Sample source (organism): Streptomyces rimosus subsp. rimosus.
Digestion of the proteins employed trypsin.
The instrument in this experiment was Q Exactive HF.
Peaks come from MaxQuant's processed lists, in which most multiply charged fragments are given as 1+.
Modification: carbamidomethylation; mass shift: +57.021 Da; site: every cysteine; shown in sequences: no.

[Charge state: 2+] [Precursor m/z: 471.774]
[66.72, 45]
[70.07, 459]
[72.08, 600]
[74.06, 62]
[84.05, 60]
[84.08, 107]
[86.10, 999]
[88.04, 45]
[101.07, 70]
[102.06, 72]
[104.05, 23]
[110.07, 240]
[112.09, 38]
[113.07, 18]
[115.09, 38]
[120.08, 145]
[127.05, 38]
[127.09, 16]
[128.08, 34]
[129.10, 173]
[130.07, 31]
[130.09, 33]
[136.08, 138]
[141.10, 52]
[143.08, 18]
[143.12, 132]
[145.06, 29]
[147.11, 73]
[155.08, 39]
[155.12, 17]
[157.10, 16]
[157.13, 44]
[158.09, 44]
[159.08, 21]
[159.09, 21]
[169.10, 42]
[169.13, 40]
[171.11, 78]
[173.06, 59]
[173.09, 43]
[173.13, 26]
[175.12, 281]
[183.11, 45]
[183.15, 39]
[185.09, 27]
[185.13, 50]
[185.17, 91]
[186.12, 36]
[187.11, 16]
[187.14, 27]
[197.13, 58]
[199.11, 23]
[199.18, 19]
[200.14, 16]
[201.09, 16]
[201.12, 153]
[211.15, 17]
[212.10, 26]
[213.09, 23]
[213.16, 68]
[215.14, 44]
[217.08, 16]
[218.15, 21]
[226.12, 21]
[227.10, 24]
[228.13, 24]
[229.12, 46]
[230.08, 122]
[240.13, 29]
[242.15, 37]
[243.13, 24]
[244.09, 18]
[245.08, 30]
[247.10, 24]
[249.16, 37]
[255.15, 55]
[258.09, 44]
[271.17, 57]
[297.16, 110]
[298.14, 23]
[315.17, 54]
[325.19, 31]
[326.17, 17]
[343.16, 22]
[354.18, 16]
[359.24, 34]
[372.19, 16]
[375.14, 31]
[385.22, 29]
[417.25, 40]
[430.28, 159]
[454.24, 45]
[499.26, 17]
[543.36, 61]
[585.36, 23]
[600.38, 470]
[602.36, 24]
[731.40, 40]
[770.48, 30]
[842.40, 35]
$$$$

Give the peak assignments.
imm L/I: 86.10
imm D: 88.04
imm R-NH3: 112.09
a2: 145.06
y1-NH3: 158.09
b2: 173.06
y1: 175.12
int GLG: 228.13
b3: 230.08
int GIA: 242.15
y2-NH3: 271.17
a4: 315.17
b4: 343.16
y3: 359.24
y4: 430.28
y5: 543.36
y6: 600.38
y8: 770.48

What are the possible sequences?
GDGLGIAALR [0.90]

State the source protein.
N-acylneuraminate cytidylyltransferase (neuA, A0ABY3YZH3), residues 284 to 293.

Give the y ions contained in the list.
y1, y3, y4, y5, y6 and y8.

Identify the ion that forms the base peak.
m/z 86.10 corresponds to imm L/I, i.e. the immonium ion of leucine or isoleucine.